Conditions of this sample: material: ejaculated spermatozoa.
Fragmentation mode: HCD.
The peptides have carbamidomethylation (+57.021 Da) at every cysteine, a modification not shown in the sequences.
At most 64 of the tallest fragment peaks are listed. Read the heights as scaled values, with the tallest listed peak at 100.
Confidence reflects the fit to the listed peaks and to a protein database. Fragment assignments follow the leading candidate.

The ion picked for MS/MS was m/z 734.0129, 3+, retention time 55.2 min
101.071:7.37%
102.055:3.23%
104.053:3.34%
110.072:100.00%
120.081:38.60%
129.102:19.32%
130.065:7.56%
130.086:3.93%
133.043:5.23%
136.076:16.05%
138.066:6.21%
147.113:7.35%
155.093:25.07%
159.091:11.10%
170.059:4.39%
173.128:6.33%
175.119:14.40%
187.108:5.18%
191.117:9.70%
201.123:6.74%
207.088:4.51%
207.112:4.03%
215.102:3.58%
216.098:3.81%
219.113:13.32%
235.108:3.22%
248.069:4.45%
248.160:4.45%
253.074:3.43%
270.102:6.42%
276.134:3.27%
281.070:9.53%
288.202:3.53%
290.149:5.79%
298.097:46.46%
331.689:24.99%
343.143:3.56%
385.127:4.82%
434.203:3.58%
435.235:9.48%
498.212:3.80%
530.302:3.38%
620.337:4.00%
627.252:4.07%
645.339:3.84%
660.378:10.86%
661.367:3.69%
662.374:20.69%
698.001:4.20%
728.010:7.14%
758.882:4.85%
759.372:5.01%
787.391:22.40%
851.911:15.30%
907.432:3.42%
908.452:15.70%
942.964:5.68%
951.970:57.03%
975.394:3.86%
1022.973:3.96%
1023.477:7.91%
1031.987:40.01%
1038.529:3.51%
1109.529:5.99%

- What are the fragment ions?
  102.06  E immonium
110.07  H immonium
120.08  F immonium
133.04  C(cam) immonium
136.08  Y immonium
173.13  internal-SL-CO
175.12  y1
201.12  internal-SL
207.11  internal-SF-CO
235.11  internal-SF
248.07  internal-CS
270.10  a2
298.10  b2
331.69  y5^2
385.13  b3
435.24  y3
498.21  b4
627.25  b5
645.34  y5-NH3
662.37  y5
728.01  precursor-H2O^3
758.88  y13^2
787.39  y14^2
851.91  y15^2
907.43  y7-NH3
908.45  y16^2
942.96  y17-H2O^2
951.97  y17^2
975.39  b9
1022.97  y18-H2O^2
1023.48  y18-NH3^2
1031.99  y18^2
1109.53  y9-NH3

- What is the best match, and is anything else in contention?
  HCSLEGGSFVTTFDARPYR
Probability correct: 99%
Other candidates: none found

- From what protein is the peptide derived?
  Mucin-6 (MUC6, Q6W4X9), residues 396 to 414.

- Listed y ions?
  y1, y3, y5, y13, y14, y15, y16, y17 and y18.

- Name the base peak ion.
  The peak at m/z 110.072 comes from H immonium, that is, the immonium ion of histidine.

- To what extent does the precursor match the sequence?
  The error is +0.1 ppm relative to the theoretical m/z of 734.0129.